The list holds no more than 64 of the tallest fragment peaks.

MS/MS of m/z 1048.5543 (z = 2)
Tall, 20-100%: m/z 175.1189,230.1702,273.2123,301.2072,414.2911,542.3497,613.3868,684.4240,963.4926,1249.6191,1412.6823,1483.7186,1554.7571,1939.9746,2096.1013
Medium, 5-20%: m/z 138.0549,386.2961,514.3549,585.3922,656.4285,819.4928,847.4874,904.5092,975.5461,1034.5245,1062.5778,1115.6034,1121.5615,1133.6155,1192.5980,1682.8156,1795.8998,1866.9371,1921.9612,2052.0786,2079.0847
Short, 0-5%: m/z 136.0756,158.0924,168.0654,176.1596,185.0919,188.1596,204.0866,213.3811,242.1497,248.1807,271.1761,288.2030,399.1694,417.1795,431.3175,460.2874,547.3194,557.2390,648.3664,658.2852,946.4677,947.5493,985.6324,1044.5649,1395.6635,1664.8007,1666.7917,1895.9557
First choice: (+229.16)-ALQAAYGASAPSMTSATLR - very strong, 99%
Matched intensity: 85% | Bond coverage: 15 of 18 | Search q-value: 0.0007 | Organism: Homo sapiens | Order not fixed by the main ion series: P11-M13, A16-T17
Annotation: [(175.1189, "y1+"), (288.2030, "y2+"), (460.2874, "y4+"), (547.3194, "y5+"), (648.3664, "y6+"), (963.4926, "y9+"), (1034.5245, "y10+"), (1121.5615, "y11+"), (1192.5980, "y12+"), (1249.6191, "y13+"), (1412.6823, "y14+"), (1483.7186, "y15+"), (1554.7571, "y16+"), (1682.8156, "y17+"), (1795.8998, "y18+"), (301.2072, "b1+"), (414.2911, "b2+"), (542.3497, "b3+"), (613.3868, "b4+"), (684.4240, "b5+"), (847.4874, "b6+"), (904.5092, "b7+"), (975.5461, "b8+"), (1062.5778, "b9+"), (1133.6155, "b10+"), (158.0924, "y1-NH3+"), (271.1761, "y2-NH3+"), (946.4677, "y9-NH3+"), (1395.6635, "y14-NH3+"), (1664.8007, "y17-H2O+"), (1044.5649, "b9-H2O+"), (1115.6034, "b10-H2O+"), (273.2123, "a1+"), (386.2961, "a2+"), (514.3549, "a3+"), (585.3922, "a4+"), (656.4285, "a5+"), (819.4928, "a6+"), (947.5493, "a8+"), (2096.1013, "p+"), (185.0919, "internal PS"), (242.1497, "internal LQ"), (417.1795, "internal PSMT"), (136.0756, "Imm-Y"), (230.1702, "whole tag")]

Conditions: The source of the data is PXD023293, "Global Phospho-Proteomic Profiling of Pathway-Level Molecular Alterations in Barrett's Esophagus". Organism: Homo sapiens. The sample: material: esophageal biopsy; multiplexed: Barrett's esophagus, paired adjacent normal and non-Barrett's control biopsies. The proteins had been digested by trypsin. Instrument: Q Exactive HF-X. Charge deconvolution was applied to those fragments whose charge was readable.